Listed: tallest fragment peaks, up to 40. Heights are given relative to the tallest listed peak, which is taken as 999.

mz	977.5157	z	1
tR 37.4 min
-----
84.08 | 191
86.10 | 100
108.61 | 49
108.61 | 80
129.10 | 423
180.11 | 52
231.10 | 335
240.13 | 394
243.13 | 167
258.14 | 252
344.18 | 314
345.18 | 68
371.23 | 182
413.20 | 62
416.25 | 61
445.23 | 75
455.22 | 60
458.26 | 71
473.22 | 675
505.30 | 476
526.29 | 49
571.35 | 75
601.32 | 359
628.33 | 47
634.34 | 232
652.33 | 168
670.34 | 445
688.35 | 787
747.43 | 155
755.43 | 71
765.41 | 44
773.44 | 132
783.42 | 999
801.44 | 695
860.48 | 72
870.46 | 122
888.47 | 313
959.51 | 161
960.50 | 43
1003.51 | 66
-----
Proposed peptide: TEIEKSISA (confidence 99%)
Mods: none
Bond coverage: 7 of 8
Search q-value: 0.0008
Source protein: Tumor necrosis factor receptor superfamily member 17 (TNFRSF17, Q02223)
Protein's organism: Homo sapiens
Observed mass: 976.508 Da
Stretches of unproven order: T1-E2
Ion assignments: imm(K-NH3) = 84.08; imm(L/I) = 86.10; b2 = 231.10; internal-EK-H2O = 240.13; internal-EI = 243.13; internal-EK = 258.14; b3 = 344.18; internal-EKS = 345.18; internal-IEK = 371.23; internal-KSIS = 416.25; a4 = 445.23; b4-H2O = 455.22; internal-IEKS = 458.26; b4 = 473.22; y5 = 505.30; b5 = 601.32; y6 = 634.34; b6-H2O = 670.34; b6 = 688.35; y7 = 747.43; a7 = 773.44; b7-H2O = 783.42; b7 = 801.44; b8-H2O = 870.46; b8 = 888.47; precursor-H2O = 959.51

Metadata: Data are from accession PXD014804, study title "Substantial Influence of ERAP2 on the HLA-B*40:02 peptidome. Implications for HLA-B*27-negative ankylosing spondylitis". The specimen is from Homo sapiens. Conditions of this sample: strain: HMy2.C1R transfected with HLA-B*40:02; material: B lymphoblastoid cells; extract: HLA class I-bound peptides (W6/32 immunoaffinity, acid elution). Data were acquired on peptides that had not been treated with a protease. The peptide ions were fragmented by HCD; the mass spectrometer was Q Exactive.